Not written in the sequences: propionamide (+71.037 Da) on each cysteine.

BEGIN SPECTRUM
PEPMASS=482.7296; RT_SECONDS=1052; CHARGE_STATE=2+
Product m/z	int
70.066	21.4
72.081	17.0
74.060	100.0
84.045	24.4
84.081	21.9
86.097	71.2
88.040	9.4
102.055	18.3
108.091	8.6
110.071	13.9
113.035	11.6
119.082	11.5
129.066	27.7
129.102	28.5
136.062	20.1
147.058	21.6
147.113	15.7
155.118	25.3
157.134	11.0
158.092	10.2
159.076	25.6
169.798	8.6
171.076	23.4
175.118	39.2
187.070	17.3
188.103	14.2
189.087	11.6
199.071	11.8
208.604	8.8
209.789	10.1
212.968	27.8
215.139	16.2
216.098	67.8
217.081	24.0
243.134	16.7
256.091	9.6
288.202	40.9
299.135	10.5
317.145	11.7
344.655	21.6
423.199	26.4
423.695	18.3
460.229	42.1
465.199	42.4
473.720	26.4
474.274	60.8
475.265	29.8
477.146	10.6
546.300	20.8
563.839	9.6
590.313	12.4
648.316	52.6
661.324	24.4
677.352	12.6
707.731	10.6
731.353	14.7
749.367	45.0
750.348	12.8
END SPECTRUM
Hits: {"TNTCGELR": "99%"}
Modified residues: only the fixed ones; Formula: C37H65N13O15S; Calculated mass: 963.4444 Da; Bonds covered: 5 of 7; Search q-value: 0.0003; Neutral mass: 963.445 Da; Residues the ladder does not order: T1-N2, G5-E6
Fragment assignments: 74.060 -> a1, 86.097 -> imm(L/I), 216.098 -> b2, 474.274 -> y4, 648.316 -> y5, 749.367 -> y6, 288.202 -> y2, 175.118 -> y1, 473.720 -> parent-H2O^2+, 423.199 -> y7-H2O^2+, 159.076 -> GE-CO internal, 84.045 -> imm(E-H2O), 423.695 -> y7-NH3^2+, 102.055 -> imm(E), 187.070 -> GE internal, 243.134 -> EL internal, 215.139 -> EL-CO internal, 731.353 -> y6-H2O, 188.103 -> a2, 199.071 -> b2-NH3, 317.145 -> b3, 299.135 -> b3-H2O, 158.092 -> y1-NH3

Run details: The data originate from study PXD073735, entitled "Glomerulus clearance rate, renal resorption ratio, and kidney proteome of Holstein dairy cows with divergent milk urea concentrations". The sample was prepared from Bos taurus. Experimental condition: strain: German Holstein; material: kidney cortex and medulla; medium: total mixed ration, 15% crude protein. Proteins were subjected to digestion with trypsin. Acquired on Q Exactive HF.